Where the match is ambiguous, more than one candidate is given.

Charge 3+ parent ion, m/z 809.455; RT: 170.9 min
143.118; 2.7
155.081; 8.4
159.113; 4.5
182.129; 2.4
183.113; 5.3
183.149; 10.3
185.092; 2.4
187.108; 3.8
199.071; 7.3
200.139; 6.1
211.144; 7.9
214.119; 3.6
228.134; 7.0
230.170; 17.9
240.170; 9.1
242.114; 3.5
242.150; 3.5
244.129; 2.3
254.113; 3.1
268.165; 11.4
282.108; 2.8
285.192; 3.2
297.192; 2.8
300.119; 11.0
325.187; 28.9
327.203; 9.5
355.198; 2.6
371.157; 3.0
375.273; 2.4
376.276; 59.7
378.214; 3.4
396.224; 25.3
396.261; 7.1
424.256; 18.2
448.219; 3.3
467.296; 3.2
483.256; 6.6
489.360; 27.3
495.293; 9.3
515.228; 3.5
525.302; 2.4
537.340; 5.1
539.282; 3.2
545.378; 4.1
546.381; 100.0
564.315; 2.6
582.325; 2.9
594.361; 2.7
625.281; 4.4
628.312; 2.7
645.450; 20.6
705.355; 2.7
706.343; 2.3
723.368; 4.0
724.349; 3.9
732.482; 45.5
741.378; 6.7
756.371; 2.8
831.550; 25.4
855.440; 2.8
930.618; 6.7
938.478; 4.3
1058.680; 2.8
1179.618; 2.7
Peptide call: DTTPLNVLC(cam)SPGIQVVSVGIK(tmt)
Confidence: high
PTMs: carbamidomethylation on C9 and a TMT 6/10/11-plex tag on K21
Molecular formula: C104[13C]4H185N26[15N]O33S
Matched intensity: 84%
Bond coverage: 9 of 20
Protein's organism: Homo sapiens
Precursor neutral mass: 2425.343 Da
Fragment matches: 376.276 (y1) | 489.360 (y2) | 546.381 (y3) | 645.450 (y4) | 732.482 (y5) | 831.550 (y6) | 930.618 (y7) | 1058.680 (y8) | 741.378 (b7) | 199.071 (b2-H2O) | 300.119 (b3-H2O) | 625.281 (b6-NH3) | 723.368 (b7-H2O) | 724.349 (b7-NH3) | 155.081 (internal-PG) | 159.113 (internal-VS-CO) | 183.149 (internal-PL-CO) | 185.092 (internal-SP) | 187.108 (internal-VS) | 200.139 (internal-LN-CO) | 211.144 (internal-PL) | 214.119 (internal-NV) | 228.134 (internal-LN) | 242.114 (internal-SPG) | 242.150 (internal-IQ) | 244.129 (internal-SVG) | 268.165 (internal-PGI) | 325.187 (internal-PLN) | 327.203 (internal-LNV) | 355.198 (internal-SPGI) | 396.224 (internal-PGIQ) | 424.256 (internal-PLNV) | 495.293 (internal-PGIQV) | 537.340 (internal-PLNVL) | 594.361 (internal-PGIQVV) | 230.170 (cleaved tag)

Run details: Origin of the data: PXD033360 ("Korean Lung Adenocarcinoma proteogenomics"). The biological material was derived from Homo sapiens. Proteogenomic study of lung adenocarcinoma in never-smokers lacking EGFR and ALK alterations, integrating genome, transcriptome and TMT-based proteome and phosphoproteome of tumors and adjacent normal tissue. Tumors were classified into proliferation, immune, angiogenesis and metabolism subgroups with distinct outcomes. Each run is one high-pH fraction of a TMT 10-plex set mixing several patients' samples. Conditions of this sample: material: lung tissue; clinical group: never-smoker lung adenocarcinoma without EGFR or ALK alteration; extract: tryptic peptides, high-pH reversed-phase fraction, global proteome; fraction: 6. Digestion: trypsin. The mass spectrometer used was Q Exactive, with HCD as the fragmentation method.